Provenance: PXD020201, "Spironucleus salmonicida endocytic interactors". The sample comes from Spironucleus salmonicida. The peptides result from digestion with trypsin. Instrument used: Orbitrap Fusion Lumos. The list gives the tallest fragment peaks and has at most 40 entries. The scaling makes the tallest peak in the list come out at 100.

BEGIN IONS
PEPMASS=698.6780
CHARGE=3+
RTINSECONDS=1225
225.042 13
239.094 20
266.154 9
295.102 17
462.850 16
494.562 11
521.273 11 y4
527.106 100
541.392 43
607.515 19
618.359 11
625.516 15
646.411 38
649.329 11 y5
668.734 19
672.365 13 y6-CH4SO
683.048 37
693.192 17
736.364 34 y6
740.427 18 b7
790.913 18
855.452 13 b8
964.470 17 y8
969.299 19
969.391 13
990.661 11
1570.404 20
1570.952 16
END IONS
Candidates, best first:
  IGVKNDLDM(+15.99)QDLSQQM(+15.99)VK [90%]
Modified residues: oxidation on M9 and oxidation on M16
Molecular formula: C86H148N24O32S2
Bonds covered: 6 of 17
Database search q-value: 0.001
Taxon: Spironucleus salmonicida
Stretches of unproven order: I1-L7, M9-Q10, D11-L12, Q15-K18